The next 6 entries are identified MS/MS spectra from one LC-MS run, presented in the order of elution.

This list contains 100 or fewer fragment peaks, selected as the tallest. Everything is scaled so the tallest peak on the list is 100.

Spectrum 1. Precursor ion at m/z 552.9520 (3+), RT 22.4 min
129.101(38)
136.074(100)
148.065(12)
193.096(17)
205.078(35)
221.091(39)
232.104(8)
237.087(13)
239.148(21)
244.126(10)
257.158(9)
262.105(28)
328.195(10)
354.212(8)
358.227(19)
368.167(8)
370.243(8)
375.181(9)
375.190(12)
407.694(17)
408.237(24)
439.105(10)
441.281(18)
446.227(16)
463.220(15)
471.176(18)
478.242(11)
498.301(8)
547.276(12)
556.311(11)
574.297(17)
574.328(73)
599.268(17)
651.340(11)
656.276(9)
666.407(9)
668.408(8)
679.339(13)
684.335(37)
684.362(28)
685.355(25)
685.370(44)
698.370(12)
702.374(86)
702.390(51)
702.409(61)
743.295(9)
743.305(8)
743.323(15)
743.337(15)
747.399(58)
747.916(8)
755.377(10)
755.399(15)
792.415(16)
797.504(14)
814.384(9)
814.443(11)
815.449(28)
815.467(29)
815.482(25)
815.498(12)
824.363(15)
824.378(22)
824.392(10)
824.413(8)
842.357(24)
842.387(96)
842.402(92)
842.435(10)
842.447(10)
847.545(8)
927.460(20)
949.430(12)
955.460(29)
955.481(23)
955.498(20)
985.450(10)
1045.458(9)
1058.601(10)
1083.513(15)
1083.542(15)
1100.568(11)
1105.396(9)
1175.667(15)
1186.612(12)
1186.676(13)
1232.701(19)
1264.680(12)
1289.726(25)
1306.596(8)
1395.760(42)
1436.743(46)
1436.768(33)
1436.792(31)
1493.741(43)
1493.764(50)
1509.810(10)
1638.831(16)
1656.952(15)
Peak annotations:
136.074 Y immonium
148.065 y1
193.096 a2
205.078 y2
221.091 b2
244.126 internal GSV
257.158 internal QK
262.105 y3
328.195 internal QKA
368.167 b3
370.243 internal IQK
375.190 y4
408.237 y8 2+
441.281 internal IQKA
446.227 y5
471.176 b4
478.242 b9 2+
547.276 precursor-NH3 3+
556.311 y6-H2O
574.328 y6
599.268 b5
656.276 b6
684.362 y7-H2O
685.355 y7-NH3
698.370 b13 2+
702.374 y7
743.323 b7
747.399 y15 2+
755.399 b15 2+
815.467 y8
824.378 b8-H2O
842.387 b8
955.481 b9
1058.601 y11
1083.542 b10
1186.676 y12
1264.680 b12-H2O
1289.726 y13
1395.760 b13
1436.768 y14
1493.764 y15
1509.810 b15
Suggested sequence: YGFCKGSVIQKALGGE
Estimated confidence: 0.99
Formula: C74H117N19O22S | Monoisotopic mass: 1655.8341 Da | Explained intensity: 50% | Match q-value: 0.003 | Species: Bos taurus

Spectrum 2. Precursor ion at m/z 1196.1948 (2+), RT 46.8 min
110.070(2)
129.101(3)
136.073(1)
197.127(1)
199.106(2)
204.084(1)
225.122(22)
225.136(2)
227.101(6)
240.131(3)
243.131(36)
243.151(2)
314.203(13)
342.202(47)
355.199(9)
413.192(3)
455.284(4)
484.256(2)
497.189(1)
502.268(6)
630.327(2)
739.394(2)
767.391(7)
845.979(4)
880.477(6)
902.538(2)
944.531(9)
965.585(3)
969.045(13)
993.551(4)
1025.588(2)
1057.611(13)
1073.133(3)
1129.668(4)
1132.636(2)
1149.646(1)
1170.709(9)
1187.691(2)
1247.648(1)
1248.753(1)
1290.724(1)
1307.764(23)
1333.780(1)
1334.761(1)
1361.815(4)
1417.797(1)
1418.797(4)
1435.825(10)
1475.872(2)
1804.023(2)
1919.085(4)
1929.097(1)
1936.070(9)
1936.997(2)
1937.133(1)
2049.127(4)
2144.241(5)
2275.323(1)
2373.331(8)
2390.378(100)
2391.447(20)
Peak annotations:
110.070 H immonium
199.106 internal PE-CO
225.122 b2-H2O
227.101 internal PE
243.131 b2
314.203 a3
342.202 b3
355.199 internal PEK
413.192 internal FQH
455.284 b4
502.268 internal PEKF
630.327 internal PEKFQ
767.391 internal PEKFQH
944.531 y8
965.585 b16 2+
969.045 y16 2+
1025.588 y17 2+
1057.611 y9
1073.133 b18 2+
1129.668 b19 2+
1170.709 y10
1187.691 precursor-NH3 2+
1290.724 y11-NH3
1307.764 y11
1334.761 b11
1417.797 y12-H2O
1418.797 y12-NH3
1435.825 y12
1919.085 y16-H2O
1937.133 y16
Suggested sequence: (ac)-SLVIPEKFQHILRVLNTNID
Estimated confidence: 0.99
Formula: C109H179N29O31 | Monoisotopic mass: 2390.3322 Da | Explained intensity: 57% | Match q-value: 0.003 | Species: Homo sapiens

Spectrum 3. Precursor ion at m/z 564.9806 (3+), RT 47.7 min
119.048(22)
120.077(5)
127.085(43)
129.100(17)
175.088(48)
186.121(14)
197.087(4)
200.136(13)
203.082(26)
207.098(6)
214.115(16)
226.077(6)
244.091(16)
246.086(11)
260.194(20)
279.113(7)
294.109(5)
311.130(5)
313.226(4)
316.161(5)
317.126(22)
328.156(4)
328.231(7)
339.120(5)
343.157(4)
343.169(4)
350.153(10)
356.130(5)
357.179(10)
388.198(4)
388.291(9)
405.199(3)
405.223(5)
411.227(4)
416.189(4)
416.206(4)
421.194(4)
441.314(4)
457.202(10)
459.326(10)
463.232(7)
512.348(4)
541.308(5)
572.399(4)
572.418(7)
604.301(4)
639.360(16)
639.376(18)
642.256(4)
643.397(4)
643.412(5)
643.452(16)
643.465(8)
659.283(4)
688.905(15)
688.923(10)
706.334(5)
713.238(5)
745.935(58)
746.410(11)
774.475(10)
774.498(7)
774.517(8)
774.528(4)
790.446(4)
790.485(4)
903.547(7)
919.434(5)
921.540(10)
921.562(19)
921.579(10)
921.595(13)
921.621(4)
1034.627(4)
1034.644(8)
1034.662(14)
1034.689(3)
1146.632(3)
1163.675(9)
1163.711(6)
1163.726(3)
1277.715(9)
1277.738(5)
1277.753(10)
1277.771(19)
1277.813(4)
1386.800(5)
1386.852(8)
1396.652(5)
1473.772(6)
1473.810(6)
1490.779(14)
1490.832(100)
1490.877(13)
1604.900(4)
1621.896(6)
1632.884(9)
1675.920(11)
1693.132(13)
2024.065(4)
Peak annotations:
175.088 a2
186.121 internal NV-CO
200.136 internal AK
203.082 b2
214.115 internal NV
244.091 internal NE
246.086 internal MN
260.194 y2
279.113 internal FM
313.226 internal IAK
317.126 b3
328.156 internal NVN
328.231 internal AKK
343.157 internal VNE
350.153 internal FMA
357.179 internal NEI
388.198 a4
388.291 y3
416.189 b4
441.314 y4-H2O
457.202 internal NVNE
459.326 y4
463.232 internal IFMA
572.418 y5
639.360 y11 2+
642.256 b6-NH3
643.452 y6
659.283 b6
688.905 y12 2+
745.935 y13 2+
774.498 y7
919.434 b8
921.562 y8
1034.644 y9
1146.632 y10-NH3
1163.675 y10
1277.738 y11
1473.810 y13-NH3
1490.832 y13
1604.900 y14-NH3
1621.896 y14
Suggested sequence: AMNVNEIFMAIAKKL
Estimated confidence: 0.99
Formula: C76H129N19O20S2 | Monoisotopic mass: 1691.9103 Da | Explained intensity: 55% | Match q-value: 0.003 | Species: Homo sapiens

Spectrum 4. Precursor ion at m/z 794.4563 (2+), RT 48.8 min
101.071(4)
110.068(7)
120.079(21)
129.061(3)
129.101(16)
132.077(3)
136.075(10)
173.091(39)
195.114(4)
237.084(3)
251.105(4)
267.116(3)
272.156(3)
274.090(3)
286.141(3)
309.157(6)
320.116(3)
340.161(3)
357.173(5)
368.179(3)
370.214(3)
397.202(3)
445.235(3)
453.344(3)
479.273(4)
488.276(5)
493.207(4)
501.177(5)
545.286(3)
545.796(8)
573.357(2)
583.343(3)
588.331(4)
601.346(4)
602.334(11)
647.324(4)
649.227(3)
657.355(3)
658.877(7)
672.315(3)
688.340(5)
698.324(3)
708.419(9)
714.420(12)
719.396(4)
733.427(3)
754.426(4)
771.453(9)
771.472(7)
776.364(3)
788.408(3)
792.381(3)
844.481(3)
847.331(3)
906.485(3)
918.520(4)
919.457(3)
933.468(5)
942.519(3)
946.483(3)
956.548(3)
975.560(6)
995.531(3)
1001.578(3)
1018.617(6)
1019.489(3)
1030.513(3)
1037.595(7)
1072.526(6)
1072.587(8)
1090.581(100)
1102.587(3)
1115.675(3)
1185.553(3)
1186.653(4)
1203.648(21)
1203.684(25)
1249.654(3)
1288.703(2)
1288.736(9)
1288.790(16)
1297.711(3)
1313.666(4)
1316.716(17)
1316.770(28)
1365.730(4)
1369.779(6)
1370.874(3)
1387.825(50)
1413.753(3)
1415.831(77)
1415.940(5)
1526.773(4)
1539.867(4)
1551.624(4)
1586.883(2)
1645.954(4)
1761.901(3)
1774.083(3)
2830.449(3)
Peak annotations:
120.079 F immonium
173.091 y2
272.156 y3
286.141 internal GDI
479.273 b9-H2O 2+
488.276 b4
545.796 b10 2+
573.357 a5
583.343 b5-H2O
601.346 b5
602.334 b11 2+
658.877 b12 2+
708.419 b13 2+
714.420 b6
754.426 b7-NH3
771.453 b7
918.520 b8
975.560 b9
1072.587 b10-H2O
1090.581 b10
1186.653 b11-NH3
1203.648 b11
1288.736 a12
1316.716 b12
1387.825 a13
1413.753 y14-H2O
1415.831 b13
Suggested sequence: RPFSLLGFGDILVPG
Estimated confidence: 0.99
Formula: C76H118N18O19 | Monoisotopic mass: 1586.8821 Da | Explained intensity: 56% | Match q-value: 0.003 | Species: Homo sapiens

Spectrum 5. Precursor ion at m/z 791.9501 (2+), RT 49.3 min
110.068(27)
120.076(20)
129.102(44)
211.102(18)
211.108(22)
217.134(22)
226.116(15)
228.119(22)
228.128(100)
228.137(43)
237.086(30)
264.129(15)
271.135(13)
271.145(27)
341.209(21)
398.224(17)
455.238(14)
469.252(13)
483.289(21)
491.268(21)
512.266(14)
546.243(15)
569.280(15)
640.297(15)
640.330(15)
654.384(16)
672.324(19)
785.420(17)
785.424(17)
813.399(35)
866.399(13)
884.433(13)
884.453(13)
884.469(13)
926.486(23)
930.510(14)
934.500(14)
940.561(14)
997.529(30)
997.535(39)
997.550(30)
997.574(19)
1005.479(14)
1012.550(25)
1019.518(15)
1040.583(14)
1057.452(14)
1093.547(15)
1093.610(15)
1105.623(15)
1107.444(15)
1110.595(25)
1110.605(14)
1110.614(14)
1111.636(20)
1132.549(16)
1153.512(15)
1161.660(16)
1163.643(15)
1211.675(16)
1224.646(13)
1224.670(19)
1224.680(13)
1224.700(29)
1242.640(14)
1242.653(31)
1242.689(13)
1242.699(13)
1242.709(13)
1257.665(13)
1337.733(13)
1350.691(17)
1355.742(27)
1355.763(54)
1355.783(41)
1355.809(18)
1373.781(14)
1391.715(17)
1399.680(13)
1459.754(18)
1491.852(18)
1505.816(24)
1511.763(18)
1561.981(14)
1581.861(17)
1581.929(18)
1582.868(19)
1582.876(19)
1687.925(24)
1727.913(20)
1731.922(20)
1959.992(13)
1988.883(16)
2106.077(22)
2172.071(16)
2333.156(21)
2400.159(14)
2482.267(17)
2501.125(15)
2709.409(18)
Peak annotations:
110.068 H immonium
211.108 b2-NH3
228.137 b2
341.209 b3
455.238 b4-NH3
512.266 b9-NH3 2+
569.280 b5-NH3
940.561 y9
997.574 y10
1111.636 y11
1224.646 b11
1242.653 y12
1337.733 b12
1355.742 y13
1582.868 precursor
Suggested sequence: VQIMNGLFHIALGGL
Estimated confidence: 0.90
Formula: C73H119N19O18S | Monoisotopic mass: 1581.8701 Da | Explained intensity: 16% | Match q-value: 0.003 | Species: Homo sapiens

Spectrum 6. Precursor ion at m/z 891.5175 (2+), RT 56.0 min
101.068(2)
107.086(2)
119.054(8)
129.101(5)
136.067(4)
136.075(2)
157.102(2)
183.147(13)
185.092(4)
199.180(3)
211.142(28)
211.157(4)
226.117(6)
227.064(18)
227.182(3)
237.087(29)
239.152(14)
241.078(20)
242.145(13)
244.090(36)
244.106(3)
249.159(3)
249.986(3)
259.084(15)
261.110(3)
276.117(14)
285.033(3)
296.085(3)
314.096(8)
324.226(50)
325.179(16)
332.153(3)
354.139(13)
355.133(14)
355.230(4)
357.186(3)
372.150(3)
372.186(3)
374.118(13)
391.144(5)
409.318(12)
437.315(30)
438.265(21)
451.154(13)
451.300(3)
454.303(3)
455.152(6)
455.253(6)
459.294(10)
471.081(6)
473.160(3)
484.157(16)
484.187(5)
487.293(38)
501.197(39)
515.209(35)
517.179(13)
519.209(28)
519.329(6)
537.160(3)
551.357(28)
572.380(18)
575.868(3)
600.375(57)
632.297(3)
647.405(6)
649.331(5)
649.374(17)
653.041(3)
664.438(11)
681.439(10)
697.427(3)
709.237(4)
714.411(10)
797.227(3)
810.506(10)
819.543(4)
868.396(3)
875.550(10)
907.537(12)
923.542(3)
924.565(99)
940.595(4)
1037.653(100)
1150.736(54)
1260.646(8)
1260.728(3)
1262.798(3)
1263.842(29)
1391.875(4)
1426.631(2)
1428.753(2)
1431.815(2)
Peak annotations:
136.075 Y immonium
183.147 a2
211.142 b2
244.090 internal QD
259.084 y2-NH3
276.117 y2
324.226 b3
355.230 internal LIQ
372.150 internal QDQ
374.118 y3-NH3
391.144 y3
409.318 a4
437.315 b4
454.303 internal INIL
487.293 internal PILY
501.197 y4-H2O
519.209 y4
551.357 internal PINIL
572.380 a5
600.375 b5
632.297 y5
664.438 internal PINILI
697.427 b6
810.506 b7
907.537 b8-NH3
924.565 b8
1037.653 b9
1150.736 b10
1263.842 b11
1391.875 b12
Suggested sequence: IPILYPINILIQDQE
Estimated confidence: 0.99
Formula: C84H136N18O24 | Monoisotopic mass: 1780.9975 Da | Explained intensity: 62% | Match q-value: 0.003 | Species: Homo sapiens

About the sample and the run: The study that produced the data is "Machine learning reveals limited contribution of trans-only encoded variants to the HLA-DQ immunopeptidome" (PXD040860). The origin of the sample is Homo sapiens. Recorded for this sample: run type: fraction series; strain: IHW09013; material: HLA-homozygous B lymphoblastoid cells; medium: RPMI with 15% fetal bovine serum and sodium pyruvate; extract: HLA-DQ-bound peptides (SPVL3 antibody affinity eluate); fraction: RP-HPLC fraction 29. There was no protease digestion in this experiment. Analysis was carried out on TripleTOF 5600.